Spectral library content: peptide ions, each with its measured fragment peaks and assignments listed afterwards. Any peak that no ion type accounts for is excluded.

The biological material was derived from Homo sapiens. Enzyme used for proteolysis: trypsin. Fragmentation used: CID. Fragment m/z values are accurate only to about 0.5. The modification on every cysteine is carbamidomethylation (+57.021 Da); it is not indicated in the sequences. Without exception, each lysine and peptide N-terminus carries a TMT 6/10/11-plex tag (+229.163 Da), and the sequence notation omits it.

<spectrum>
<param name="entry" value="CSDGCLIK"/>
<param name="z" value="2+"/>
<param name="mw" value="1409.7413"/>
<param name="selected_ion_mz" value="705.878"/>
<msms>
  <ion x="362.30" abundance="74" assignment="a1"/>
  <ion x="376.26" abundance="374" assignment="y1"/>
  <ion x="377.22" abundance="55" assignment="y1 iso1"/>
  <ion x="390.20" abundance="107" assignment="b1"/>
  <ion x="477.18" abundance="48" assignment="b2"/>
  <ion x="489.51" abundance="173" assignment="y2"/>
  <ion x="592.27" abundance="1000" assignment="b3"/>
  <ion x="602.41" abundance="95" assignment="y3"/>
  <ion x="697.15" abundance="449" assignment="precursor-H2O++"/>
  <ion x="762.46" abundance="39" assignment="y4"/>
  <ion x="809.20" abundance="96" assignment="b5"/>
  <ion x="810.27" abundance="32" assignment="b5 iso1"/>
  <ion x="819.43" abundance="854" assignment="y5"/>
  <ion x="820.58" abundance="163" assignment="y5 iso1"/>
  <ion x="922.35" abundance="190" assignment="b6"/>
  <ion x="923.36" abundance="46" assignment="b6 iso1"/>
  <ion x="934.60" abundance="60" assignment="y6"/>
  <ion x="1021.61" abundance="200" assignment="y7"/>
  <ion x="1022.72" abundance="55" assignment="y7 iso1"/>
  <ion x="1035.47" abundance="266" assignment="b7"/>
  <ion x="1036.61" abundance="90" assignment="b7 iso1"/>
</msms>
</spectrum>
P(correct): 0.99

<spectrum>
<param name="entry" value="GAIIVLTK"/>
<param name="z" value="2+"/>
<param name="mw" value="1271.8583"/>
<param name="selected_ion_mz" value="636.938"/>
<msms>
  <ion x="330.14" abundance="209" assignment="a2"/>
  <ion x="358.23" abundance="483" assignment="b2"/>
  <ion x="376.20" abundance="527" assignment="y1"/>
  <ion x="471.32" abundance="902" assignment="b3"/>
  <ion x="472.28" abundance="60" assignment="b3 iso1"/>
  <ion x="477.30" abundance="768" assignment="y2"/>
  <ion x="478.11" abundance="46" assignment="y2 iso1"/>
  <ion x="584.36" abundance="1000" assignment="b4"/>
  <ion x="585.38" abundance="113" assignment="b4 iso1"/>
  <ion x="590.37" abundance="910" assignment="y3"/>
  <ion x="591.37" abundance="148" assignment="y3 iso1"/>
  <ion x="627.97" abundance="470" assignment="precursor-H2O++"/>
  <ion x="683.37" abundance="795" assignment="b5"/>
  <ion x="684.33" abundance="137" assignment="b5 iso1"/>
  <ion x="689.41" abundance="810" assignment="y4"/>
  <ion x="690.37" abundance="142" assignment="y4 iso1"/>
  <ion x="802.58" abundance="684" assignment="y5"/>
  <ion x="803.57" abundance="186" assignment="y5 iso1"/>
  <ion x="897.56" abundance="168" assignment="b7"/>
  <ion x="915.60" abundance="349" assignment="y6"/>
  <ion x="916.64" abundance="120" assignment="y6 iso1"/>
</msms>
</spectrum>
P(correct): 0.99